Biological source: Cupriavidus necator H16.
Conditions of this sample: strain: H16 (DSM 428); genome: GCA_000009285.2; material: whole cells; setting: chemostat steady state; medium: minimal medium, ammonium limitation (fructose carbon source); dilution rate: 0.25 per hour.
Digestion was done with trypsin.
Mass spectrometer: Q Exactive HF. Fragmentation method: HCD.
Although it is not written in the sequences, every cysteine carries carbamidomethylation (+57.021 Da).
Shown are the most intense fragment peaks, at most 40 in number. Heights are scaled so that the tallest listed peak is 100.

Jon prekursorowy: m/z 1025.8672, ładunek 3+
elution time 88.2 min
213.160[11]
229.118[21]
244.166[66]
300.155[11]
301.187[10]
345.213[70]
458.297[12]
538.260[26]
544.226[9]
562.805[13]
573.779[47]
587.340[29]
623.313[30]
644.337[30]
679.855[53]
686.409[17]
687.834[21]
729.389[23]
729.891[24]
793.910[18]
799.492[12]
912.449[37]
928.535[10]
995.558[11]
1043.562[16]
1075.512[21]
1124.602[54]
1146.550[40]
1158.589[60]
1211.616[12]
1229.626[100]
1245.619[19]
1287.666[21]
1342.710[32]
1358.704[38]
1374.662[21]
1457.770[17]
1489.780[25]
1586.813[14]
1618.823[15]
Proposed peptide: LVPPIQM[+15.9949]SLEYAVEFIADDELVELTPK
Certainty: 0.99
Modified residues: oxidation on M7 | Molecular formula: C141H223N29O45S | Precursor error: +0.8 ppm | Matched intensity: 60% | Bond coverage: 18 of 26 | Protein: Large ribosomal subunit assembly factor BipA (typA, Q0K9D1) | Species: Cupriavidus necator | Precursor neutral mass: 3074.580 Da | Order taken from the database: L1-V2, P3-L9, P26-K27
Peak annotations: 213.160 [b2] | 229.118 [internal-VE] | 244.166 [y2] | 300.155 [internal-AVE] | 345.213 [y3] | 458.297 [y4] | 587.340 [y5] | 686.409 [y6] | 799.492 [y7] | 928.535 [y8] | 995.558 [b9] | 1043.562 [y9] | 1124.602 [b10] | 1158.589 [y10] | 1211.616 [y11-H2O] | 1229.626 [y11] | 1287.666 [b11] | 1342.710 [y12] | 1358.704 [b12] | 1457.770 [b13] | 1489.780 [y13] | 1586.813 [b14] | 1618.823 [y14]